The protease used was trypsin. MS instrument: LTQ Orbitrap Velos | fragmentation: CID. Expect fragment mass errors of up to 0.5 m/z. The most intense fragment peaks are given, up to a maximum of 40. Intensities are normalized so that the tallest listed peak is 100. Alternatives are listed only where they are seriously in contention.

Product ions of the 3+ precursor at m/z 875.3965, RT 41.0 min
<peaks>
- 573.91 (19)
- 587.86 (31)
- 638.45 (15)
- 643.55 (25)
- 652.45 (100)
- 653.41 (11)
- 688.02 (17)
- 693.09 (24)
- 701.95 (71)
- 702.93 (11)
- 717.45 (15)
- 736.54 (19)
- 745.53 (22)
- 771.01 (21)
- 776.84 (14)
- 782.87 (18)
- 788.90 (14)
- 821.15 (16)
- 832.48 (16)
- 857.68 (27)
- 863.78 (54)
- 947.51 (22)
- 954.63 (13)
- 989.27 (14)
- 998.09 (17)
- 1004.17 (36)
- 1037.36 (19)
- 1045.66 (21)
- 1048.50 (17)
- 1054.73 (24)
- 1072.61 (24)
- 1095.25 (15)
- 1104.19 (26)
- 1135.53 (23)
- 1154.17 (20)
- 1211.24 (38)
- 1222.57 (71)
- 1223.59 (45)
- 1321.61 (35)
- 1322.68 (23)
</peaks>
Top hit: YDTTHGTFNHEVSSTDDSIVVDGK (prob. 99%)
Chemical formula: C111H166N30O44
Calculated mass: 2623.1674 Da
Explained intensity: 72%
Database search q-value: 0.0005
Measured neutral mass: 2623.168 Da
Fragment ions: y(7) at 717.45; y(8) at 832.48; y(9) at 947.51; y(10) at 1048.50; y(11) at 1135.53; y(12) at 1222.57; y(13) at 1321.61; y(19)^2 at 1004.17; y(20)^2 at 1072.61; y(22)^3 at 782.87; b(9) at 1037.36; b(10)^2 at 587.86; b(11)^2 at 652.45; b(12)^2 at 701.95; b(13)^2 at 745.53; b(14)^2 at 788.90; b(17)^2 at 954.63; b(18)^2 at 998.09; b(19)^2 at 1054.73; b(20)^2 at 1104.19; b(22)^2 at 1211.24; b(19)-18^2 at 1045.66; b(13)-18^2 or b(20)^3 at 736.54; y(12) iso1 at 1223.59; y(13) iso1 at 1322.68